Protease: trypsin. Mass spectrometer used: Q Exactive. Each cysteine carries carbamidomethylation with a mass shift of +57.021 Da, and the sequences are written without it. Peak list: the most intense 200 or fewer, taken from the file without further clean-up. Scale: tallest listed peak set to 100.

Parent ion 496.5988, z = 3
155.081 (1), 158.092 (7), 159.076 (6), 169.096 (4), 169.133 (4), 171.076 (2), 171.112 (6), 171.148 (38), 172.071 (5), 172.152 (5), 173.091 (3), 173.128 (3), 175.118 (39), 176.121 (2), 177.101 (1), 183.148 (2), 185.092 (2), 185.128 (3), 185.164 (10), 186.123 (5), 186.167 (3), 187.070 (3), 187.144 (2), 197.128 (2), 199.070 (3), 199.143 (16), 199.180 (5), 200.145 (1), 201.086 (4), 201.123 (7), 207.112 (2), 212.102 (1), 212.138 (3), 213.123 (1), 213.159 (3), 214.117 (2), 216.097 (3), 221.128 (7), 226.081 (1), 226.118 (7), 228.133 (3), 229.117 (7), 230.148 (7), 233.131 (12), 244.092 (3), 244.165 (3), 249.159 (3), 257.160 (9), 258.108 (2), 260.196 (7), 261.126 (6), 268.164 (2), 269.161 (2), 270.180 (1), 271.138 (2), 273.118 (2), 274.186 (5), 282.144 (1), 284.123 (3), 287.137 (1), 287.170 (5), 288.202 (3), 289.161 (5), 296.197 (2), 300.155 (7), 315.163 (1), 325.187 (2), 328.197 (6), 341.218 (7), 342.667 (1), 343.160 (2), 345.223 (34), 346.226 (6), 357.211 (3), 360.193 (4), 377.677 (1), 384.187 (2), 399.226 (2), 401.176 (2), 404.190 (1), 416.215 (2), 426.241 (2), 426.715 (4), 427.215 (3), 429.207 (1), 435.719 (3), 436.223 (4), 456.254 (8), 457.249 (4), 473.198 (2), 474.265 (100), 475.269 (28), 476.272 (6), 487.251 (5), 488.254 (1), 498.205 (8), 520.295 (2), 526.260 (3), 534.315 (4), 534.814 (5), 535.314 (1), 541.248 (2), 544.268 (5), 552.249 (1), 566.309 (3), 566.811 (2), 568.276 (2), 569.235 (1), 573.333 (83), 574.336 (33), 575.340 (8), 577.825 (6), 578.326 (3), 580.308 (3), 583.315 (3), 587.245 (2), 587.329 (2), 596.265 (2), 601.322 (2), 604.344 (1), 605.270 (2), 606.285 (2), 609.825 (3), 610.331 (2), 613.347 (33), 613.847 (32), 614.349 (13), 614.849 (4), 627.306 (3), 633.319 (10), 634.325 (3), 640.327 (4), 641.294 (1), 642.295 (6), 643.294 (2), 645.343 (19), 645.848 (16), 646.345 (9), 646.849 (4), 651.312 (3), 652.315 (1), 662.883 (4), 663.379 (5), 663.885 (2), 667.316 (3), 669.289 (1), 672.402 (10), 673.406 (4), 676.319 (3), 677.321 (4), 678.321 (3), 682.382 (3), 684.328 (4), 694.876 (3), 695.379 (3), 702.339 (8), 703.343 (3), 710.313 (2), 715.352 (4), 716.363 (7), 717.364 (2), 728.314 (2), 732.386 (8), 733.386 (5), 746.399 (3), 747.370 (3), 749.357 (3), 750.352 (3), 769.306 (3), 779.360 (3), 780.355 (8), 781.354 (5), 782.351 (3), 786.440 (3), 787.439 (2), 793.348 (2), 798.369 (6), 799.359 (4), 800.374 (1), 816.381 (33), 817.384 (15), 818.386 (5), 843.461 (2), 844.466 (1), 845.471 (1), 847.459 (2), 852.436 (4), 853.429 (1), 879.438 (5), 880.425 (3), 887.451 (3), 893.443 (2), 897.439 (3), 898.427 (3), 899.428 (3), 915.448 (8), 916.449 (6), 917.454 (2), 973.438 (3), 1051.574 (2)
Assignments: y1-NH3 158.092, int(GT) 159.076, int(AV) 171.112, int(VV-CO) 171.148, int(GN) 172.071, int(VV-CO) 13C 172.152, int(EA-CO) 173.091, y1 175.118, y1 13C 176.121, int(KG) 186.123, int(GE) 187.070, int(VV) 199.143, int(VV) 13C 200.145, int(EA) 201.086, int(VE-CO) 201.123, b2-H2O 212.138, b2-NH3 213.123, int(NV) 214.117, int(GTG) 216.097, int(VE) 229.117, b2 230.148, y2-NH3 257.160, int(GEA) 258.108, b3-H2O 269.161, int(GNV) 271.138, int(TGN) 273.118, y2 274.186, int(VEA-H2O) 282.144, b3 287.170, int(VEA) 300.155, int(KGE) 315.163, y3-NH3 328.197, b8-H2O 2+ 342.667, b8-NH3 2+ 343.160, y3 345.223, y3 13C 346.226, b4 416.215, y4-H2O 456.254, y4 474.265, y4 13C 475.269, y4 13C2 476.272, b5 487.251, b5 13C 488.254, b6-H2O 526.260, b6 544.268, y5 573.333, y5 13C 574.336, y5 13C2 575.340, b7-H2O 627.306, y6 672.402, y6 13C 673.406, b8-H2O 684.328, b8 702.339, b8 13C 703.343, y7 786.440, y7 13C 787.439, b9-H2O 798.369, b9-NH3 799.359, b9 816.381, b9 13C 817.384, b9 13C2 818.386, y8 843.461, y8 13C 844.466, y8 13C2 845.471, a10 887.451, b10-H2O 897.439, b10-NH3 898.427, b10-NH3 13C 899.428, b10 915.448, b10 13C 916.449, b10 13C2 917.454
Proposed peptides: {"TKGEAGTGNVVEAVR": "99%"}
Modified residues: none
Molecular formula: C61H106N20O23
Calculated mass: 1486.7740 Da
Mass error: +0.4 ppm
Intensity explained: 56%
Backbone bonds with an ion: 13 of 14
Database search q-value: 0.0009
Neutral mass: 1486.775 Da
Order taken from the database: T1-K2